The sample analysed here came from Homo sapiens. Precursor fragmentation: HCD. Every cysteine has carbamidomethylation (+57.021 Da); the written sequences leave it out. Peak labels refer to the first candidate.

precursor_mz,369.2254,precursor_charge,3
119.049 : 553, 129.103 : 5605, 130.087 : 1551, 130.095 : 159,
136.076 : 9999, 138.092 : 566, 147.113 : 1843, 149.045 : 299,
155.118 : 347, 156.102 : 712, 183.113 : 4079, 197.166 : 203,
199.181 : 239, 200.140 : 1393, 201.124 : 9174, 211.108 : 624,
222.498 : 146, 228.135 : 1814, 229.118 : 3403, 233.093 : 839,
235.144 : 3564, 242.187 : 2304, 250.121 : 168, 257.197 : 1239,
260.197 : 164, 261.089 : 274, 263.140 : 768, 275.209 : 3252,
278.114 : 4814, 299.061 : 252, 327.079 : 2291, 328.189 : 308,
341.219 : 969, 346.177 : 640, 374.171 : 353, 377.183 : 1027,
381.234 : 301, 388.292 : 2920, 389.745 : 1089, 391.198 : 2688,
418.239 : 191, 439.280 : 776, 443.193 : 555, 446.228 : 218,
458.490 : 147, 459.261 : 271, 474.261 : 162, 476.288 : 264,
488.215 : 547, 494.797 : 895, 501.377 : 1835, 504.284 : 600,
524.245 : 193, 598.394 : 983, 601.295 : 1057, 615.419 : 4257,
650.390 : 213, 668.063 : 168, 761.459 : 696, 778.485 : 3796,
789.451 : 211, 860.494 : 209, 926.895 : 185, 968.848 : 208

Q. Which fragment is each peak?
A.
ion	m/z
y1-H2O	129.103
y1-NH3	130.087
Imm-Y	136.076
y1	147.113
internal-NI-CO	200.140
a2	201.124
b2-H2O	211.108
internal-NI	228.135
b2	229.118
internal-VY-CO	235.144
internal-IK	242.187
internal-YN-CO	250.121
y2-H2O	257.197
internal-VY	263.140
y2	275.209
internal-YN	278.114
b3	328.189
internal-NII	341.219
internal-VYN	377.183
y6-NH3²⁺	381.234
y3	388.292
y6²⁺	389.745
internal-YNI	391.198
y7²⁺	439.280
y8-H2O²⁺	494.797
y4	501.377
internal-YNII	504.284
y5-NH3	598.394
y5	615.419
y6-NH3	761.459
y6	778.485

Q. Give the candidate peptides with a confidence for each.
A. VEVYNIIKK - very strong, 99%

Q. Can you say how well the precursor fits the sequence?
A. Using the theoretical m/z of 369.2254, one obtains an error of +0.1 ppm.

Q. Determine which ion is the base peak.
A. m/z 136.076 is assigned as Imm-Y, that is, the immonium ion of tyrosine.

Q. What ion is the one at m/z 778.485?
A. The peak at m/z 778.485 is y6: the last 6 residues (YNIIKK), charge 1+.

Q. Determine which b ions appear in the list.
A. b2 and b3.